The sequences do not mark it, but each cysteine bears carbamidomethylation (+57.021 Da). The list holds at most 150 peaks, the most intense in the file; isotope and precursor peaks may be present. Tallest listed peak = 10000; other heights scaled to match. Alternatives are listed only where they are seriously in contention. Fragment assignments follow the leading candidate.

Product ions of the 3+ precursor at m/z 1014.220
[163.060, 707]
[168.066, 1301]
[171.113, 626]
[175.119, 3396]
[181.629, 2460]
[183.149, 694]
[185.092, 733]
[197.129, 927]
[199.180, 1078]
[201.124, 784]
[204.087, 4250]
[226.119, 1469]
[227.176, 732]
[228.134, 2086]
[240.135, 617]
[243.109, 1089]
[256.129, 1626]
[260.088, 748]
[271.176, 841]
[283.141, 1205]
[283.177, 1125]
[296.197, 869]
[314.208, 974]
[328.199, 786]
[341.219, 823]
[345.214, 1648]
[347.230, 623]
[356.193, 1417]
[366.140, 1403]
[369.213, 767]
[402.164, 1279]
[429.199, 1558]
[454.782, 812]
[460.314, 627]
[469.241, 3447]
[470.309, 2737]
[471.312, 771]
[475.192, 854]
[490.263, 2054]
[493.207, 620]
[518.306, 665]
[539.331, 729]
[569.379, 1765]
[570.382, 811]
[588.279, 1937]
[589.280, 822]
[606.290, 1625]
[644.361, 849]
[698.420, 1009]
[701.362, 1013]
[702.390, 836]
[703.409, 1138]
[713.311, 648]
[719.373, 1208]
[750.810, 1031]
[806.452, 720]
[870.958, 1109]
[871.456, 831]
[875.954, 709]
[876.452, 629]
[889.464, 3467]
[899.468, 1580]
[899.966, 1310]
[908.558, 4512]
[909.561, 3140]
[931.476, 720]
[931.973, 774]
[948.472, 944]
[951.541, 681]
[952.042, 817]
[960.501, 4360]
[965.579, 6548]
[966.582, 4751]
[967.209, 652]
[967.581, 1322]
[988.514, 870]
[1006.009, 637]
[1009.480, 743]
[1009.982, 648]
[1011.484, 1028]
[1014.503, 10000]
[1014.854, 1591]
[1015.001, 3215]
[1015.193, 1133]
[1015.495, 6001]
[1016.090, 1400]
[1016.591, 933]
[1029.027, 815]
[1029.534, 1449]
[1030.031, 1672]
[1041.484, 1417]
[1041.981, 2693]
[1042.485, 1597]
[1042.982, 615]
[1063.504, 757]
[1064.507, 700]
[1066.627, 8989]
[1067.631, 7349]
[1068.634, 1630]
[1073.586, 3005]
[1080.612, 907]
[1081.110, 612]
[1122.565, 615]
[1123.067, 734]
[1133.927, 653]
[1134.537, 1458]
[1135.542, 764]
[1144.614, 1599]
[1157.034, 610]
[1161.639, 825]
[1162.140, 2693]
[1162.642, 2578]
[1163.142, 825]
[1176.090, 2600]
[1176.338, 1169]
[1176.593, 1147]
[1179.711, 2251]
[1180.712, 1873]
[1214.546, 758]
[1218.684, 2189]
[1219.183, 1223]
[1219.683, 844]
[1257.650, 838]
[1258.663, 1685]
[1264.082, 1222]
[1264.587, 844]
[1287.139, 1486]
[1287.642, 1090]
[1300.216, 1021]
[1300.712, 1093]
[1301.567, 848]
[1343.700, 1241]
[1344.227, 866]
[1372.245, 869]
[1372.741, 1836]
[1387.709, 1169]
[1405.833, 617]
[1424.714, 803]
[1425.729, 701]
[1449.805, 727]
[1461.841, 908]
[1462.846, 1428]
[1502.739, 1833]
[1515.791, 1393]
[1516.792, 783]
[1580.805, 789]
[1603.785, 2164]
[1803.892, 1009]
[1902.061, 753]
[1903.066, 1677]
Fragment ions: 175.12 is y1 +R, 470.31 is y4 +PVV, 569.38 is y5 +V, 698.42 is y6 +E, 908.56 is y8 +PI, 454.78 is y8++, 965.58 is y9 +G, 1066.63 is y10 +T, 1179.71 is y11 +I, 1461.84 is y14 +GPQ, 1902.06 is y18, 951.54 is y18++, 1161.64 is y21++ +YEK, 171.11 is b2 +IG, 228.13 is b3 +G, 356.19 is b5 +AG, 606.29 is b7 +SY, 719.37 is b8 +I, 1011.48 is b10 +YE, 931.48 is b18++, 588.28 is b7-H2O, 701.36 is b8-H2O, 1029.53 is b20-H2O++, 328.20 is a5, 243.11 is GGAG internal, 256.13 is TGP internal, 283.14 is GPQ internal, 296.20 is VPV internal, 369.21 is ITGP internal, 471.31 is y4 M+1, 570.38 is y5 M+1, 589.28 is b7-H2O M+1, 909.56 is y8 M+1, 931.97 is b18++ M+1, 952.04 is y18++ M+1, 966.58 is y9 M+1, 967.58 is y9 M+2, 1030.03 is b20-H2O++ M+1, 1067.63 is y10 M+1, 1068.63 is y10 M+2, 1180.71 is y11 M+1, 1462.85 is y14 M+1, 1903.07 is y18 M+1
Match: IGGAGSYIYEKPLTEGPQITGPIEVPVVR
ID confidence: 0.99
Mods: none; Calculated monoisotopic mass: 3039.6281 Da; Explained intensity: 36%; Cleavages seen: 16 of 28; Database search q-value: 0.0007; Stretches of unproven order: I1-G2, A4-G5, S6-Y7, Y9-E10, P12-E15, G16-Q18, P22-I23, P26-V28

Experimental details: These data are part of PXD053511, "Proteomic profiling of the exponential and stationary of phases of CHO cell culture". The biological material was derived from Cricetulus griseus. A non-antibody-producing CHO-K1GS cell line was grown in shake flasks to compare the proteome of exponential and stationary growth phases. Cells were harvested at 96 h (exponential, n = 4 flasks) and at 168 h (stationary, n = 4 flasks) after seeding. Sample details: strain: CHO-K1GS (non-antibody producing); material: cell pellet; medium: CD FortiCHO with 4 mM L-glutamine; treatment: cycloheximide before harvest; dose: 100 µg/ml for 5 min; time: 96 h (exponential phase). Enzymatic digestion was performed using trypsin. The spectra come from Orbitrap Eclipse, and fragmentation was by HCD.